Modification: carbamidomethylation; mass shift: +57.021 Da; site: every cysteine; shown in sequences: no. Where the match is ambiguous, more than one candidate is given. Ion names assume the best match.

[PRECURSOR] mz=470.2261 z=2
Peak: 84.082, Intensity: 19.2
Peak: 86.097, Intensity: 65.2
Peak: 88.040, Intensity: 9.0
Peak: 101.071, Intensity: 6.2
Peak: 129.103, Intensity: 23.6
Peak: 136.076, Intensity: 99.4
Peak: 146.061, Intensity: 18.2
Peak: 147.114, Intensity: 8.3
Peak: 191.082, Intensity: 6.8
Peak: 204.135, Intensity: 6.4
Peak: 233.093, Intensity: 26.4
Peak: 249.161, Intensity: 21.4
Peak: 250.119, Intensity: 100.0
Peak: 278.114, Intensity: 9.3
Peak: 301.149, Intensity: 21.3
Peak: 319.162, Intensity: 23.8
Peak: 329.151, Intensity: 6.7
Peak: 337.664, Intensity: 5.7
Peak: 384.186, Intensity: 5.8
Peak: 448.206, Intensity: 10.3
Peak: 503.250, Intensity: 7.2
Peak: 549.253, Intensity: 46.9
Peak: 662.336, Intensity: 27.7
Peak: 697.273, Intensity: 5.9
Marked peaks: imm(K-NH3) (84.082) | imm(L/I) (86.097) | y1-H2O (129.103) | imm(Y) (136.076) | y1 (147.114) | y2 (204.135) | a2 (250.119) | b2 (278.114) | y3-H2O (301.149) | y3 (319.162) | y4 (448.206) | y5 (549.253) | y6 (662.336)
Suggested sequence: NYITES(+27.99)GK, probability 90%
PTMs: formylation on S6
Chemical formula: C40H62N10O16
Mass error: +3.3 ppm
Share of listed intensity explained: 79%
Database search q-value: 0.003
Observed mass: 938.438 Da
Stretches of unproven order: N1-Y2

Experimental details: Protease for the digest: trypsin. Fragmentation mode: HCD.